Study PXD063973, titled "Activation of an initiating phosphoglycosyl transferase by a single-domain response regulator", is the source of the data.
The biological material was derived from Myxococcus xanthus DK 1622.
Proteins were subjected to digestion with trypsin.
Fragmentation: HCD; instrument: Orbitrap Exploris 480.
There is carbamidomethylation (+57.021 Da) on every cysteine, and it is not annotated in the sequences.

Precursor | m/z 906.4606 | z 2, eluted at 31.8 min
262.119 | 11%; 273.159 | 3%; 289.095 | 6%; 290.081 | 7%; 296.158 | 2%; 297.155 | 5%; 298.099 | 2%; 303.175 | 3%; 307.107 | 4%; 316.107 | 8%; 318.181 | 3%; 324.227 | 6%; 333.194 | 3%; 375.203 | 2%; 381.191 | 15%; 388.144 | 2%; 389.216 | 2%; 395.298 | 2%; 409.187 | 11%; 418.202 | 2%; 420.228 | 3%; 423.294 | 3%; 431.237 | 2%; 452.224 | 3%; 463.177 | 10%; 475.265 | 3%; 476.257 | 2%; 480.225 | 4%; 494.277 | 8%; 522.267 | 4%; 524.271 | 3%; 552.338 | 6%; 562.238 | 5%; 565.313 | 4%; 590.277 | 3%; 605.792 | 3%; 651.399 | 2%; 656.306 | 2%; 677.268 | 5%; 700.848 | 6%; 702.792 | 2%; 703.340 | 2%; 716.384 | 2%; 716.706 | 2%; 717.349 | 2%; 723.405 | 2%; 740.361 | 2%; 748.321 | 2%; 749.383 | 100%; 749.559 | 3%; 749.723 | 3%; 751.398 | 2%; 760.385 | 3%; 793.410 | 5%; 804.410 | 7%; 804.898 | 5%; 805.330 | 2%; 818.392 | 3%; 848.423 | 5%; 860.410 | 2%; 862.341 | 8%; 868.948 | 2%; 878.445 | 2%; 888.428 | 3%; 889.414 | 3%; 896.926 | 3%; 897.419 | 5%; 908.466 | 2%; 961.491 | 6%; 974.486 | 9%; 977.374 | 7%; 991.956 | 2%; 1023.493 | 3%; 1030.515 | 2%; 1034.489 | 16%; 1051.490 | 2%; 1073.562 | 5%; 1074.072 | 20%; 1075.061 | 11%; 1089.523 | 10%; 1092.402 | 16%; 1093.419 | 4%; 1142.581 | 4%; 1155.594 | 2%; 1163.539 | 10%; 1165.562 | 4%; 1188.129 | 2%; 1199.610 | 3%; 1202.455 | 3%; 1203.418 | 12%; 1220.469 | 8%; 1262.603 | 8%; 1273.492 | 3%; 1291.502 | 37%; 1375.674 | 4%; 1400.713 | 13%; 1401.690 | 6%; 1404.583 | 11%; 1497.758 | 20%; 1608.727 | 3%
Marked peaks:
y2: 333.194
y4: 475.265
y7: 818.392
y9: 974.486
y10: 1089.523
y13: 1400.713
y13^2+: 700.848
y14: 1497.758
y14^2+: 749.383
b7: 723.405
y15-H2O^2+: 804.410
y15-NH3^2+: 804.898
y16-NH3^2+: 848.423
b3-H2O: 297.155
internal PPTID: 524.271
What it could be:
1. VSQPPTIDGVLDDAAWK (confidence 90%)
Modified residues: none
Formula: C81H126N20O27
Calculated mass: 1810.9101 Da
Share of listed intensity explained: 31%
Bond coverage: 7 of 16
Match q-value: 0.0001
Organism: Myxococcus xanthus
Order not fixed by the main ion series: V1-Q3, P5-I7, G9-V10, L11-D13, W16-K17